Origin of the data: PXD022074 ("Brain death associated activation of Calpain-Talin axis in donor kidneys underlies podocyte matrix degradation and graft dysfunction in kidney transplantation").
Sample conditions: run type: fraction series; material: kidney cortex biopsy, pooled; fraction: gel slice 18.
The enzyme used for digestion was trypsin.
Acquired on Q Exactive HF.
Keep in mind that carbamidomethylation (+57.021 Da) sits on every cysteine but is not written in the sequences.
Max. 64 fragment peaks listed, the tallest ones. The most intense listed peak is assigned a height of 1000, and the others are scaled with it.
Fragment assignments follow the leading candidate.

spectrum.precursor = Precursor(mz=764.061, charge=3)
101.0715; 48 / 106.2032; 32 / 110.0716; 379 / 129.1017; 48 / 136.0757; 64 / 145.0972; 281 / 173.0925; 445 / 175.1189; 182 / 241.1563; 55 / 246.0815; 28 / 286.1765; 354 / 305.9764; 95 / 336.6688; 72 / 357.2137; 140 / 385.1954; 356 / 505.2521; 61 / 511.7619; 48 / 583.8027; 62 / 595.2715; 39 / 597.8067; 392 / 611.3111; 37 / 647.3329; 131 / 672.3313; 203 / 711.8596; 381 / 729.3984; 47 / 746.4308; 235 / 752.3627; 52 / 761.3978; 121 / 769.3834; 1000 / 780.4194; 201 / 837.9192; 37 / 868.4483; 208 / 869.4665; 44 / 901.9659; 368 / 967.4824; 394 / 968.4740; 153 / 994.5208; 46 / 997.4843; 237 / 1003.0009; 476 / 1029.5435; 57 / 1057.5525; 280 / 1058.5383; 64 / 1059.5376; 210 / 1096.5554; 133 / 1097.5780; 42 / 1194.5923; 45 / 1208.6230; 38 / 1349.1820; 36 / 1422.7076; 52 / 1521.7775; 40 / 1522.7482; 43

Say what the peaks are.
175.12 y1+ +R, 672.33 y6+, 336.67 y6++, 769.38 y7+ +P, 385.20 y7++, 868.45 y8+ +V, 997.48 y9+ +E, 1096.56 y10+ +V, 780.42 y14++, 837.92 y15++ +D, 901.97 y17++ +GA, 967.48 y18++ +M, 1003.00 y19++ +A, 1059.54 y20++ +L, 173.09 b2+ +TA, 286.18 b3+ +L, 357.21 b4+ +A, 1057.55 b11+, 1194.59 b12+ +H, 597.81 b12++, 647.33 b13++ +V, 1422.71 b14+ +E, 711.86 b14++, 1521.78 b15+ +V, 761.40 b15++, 1058.54 b21++, 752.36 y7-NH3+, 145.10 a2+, 1029.54 a11+, 595.27 internal PPAEAE, 110.07 imm. H

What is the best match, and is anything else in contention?
TALAMGADRGIHVEVPPAEAER
Confidence in the match: 0.99

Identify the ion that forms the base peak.
The peak at m/z 769.3834 is assigned to y7+, which represents the last 7 residues (PPAEAER), charge 1+.